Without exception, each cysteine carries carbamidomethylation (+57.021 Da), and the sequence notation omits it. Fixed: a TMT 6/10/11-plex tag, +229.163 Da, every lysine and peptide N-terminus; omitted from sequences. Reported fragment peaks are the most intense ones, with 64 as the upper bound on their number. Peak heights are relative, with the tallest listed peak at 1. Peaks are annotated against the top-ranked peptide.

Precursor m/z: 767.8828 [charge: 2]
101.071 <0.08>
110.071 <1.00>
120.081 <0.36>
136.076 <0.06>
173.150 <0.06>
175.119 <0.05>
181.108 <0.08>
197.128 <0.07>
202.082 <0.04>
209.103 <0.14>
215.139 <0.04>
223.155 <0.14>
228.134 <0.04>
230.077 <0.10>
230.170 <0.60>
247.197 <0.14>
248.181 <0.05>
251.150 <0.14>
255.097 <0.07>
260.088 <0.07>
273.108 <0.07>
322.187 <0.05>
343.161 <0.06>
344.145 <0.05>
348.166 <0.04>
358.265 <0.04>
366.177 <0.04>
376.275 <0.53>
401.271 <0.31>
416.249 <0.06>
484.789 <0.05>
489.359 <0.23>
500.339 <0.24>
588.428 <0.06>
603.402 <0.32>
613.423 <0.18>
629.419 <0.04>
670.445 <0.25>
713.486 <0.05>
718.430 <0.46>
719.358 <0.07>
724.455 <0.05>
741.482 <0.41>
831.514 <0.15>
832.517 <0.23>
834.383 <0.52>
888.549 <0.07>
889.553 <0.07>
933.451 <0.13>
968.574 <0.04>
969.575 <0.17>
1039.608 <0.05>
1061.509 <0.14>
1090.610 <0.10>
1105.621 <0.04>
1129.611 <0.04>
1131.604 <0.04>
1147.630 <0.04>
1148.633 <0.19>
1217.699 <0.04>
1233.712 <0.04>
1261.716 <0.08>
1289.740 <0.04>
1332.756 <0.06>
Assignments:
  416.249 b1
  719.358 b4
  834.383 b5
  933.451 b6
  1061.509 b7
  343.161 y3-H2O
  344.145 y3-NH3
  101.071 Q immonium
  230.170 cleaved tag
Possible sequences:
  WSTDDVQINDI - moderate, 70%
  none of these - very low, 30%

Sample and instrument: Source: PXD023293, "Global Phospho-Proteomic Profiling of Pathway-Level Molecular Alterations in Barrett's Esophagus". This one is from Homo sapiens. Recorded for this sample: material: esophageal biopsy; multiplexed: Barrett's esophagus, paired adjacent normal and non-Barrett's control biopsies. Cleaved with trypsin. The instrument used was Q Exactive HF-X. Peaks come from MaxQuant's processed lists, in which most multiply charged fragments are given as 1+.